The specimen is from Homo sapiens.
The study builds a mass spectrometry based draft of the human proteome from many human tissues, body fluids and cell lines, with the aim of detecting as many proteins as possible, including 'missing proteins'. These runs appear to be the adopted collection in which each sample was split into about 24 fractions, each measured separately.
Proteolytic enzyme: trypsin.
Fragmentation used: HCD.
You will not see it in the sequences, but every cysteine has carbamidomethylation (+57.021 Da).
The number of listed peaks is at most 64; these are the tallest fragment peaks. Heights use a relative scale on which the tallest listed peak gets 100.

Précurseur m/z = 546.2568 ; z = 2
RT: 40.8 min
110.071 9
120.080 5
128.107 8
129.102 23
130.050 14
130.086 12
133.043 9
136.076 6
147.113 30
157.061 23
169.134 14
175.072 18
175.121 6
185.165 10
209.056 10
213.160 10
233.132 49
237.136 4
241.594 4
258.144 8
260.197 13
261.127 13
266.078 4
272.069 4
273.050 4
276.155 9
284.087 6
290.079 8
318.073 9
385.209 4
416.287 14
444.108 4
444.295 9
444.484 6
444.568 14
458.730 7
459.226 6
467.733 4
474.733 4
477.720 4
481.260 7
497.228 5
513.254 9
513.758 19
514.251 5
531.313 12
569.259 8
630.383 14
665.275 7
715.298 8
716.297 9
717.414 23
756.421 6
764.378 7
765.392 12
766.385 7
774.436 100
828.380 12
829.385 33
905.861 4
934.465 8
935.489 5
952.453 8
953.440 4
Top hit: (ac)-DCGSVDGVIK [99%]
Formula: C44H74N12O18S
Monoisotopic mass: 1090.4965 Da
Share of listed intensity explained: 42%
Cleavages seen: 8 of 9
Species: Homo sapiens
Order not shown by the fragments: G7-V8
Fragment assignments:
110.071 9 = ?
120.080 5 = ?
128.107 8 = ?
129.102 23 = y1-H2O+
130.050 14 = a1+
130.086 12 = y1-NH3+
133.043 9 = imm C(cam)
136.076 6 = ?
147.113 30 = y1+
157.061 23 = ?
169.134 14 = ?
175.072 18 = ?
175.121 6 = ?
185.165 10 = ?
209.056 10 = ?
213.160 10 = ?
233.132 49 = ?
237.136 4 = ?
241.594 4 = ?
258.144 8 = ?
260.197 13 = y2+
261.127 13 = ?
266.078 4 = ?
272.069 4 = ?
273.050 4 = ?
276.155 9 = ?
284.087 6 = ?
290.079 8 = a2+
318.073 9 = b2+
385.209 4 = int(DGVI)
416.287 14 = y4+
444.108 4 = ?
444.295 9 = ?
444.484 6 = ?
444.568 14 = ?
458.730 7 = y9-H2O++
459.226 6 = y9-NH3++
467.733 4 = y9++
474.733 4 = ?
477.720 4 = ?
481.260 7 = ?
497.228 5 = ?
513.254 9 = ?
513.758 19 = ?
514.251 5 = ?
531.313 12 = y5+
569.259 8 = ?
630.383 14 = y6+
665.275 7 = ?
715.298 8 = ?
716.297 9 = ?
717.414 23 = y7+
756.421 6 = y8-H2O+
764.378 7 = ?
765.392 12 = ?
766.385 7 = ?
774.436 100 = y8+
828.380 12 = ?
829.385 33 = ?
905.861 4 = ?
934.465 8 = y9+
935.489 5 = ?
952.453 8 = ?
953.440 4 = ?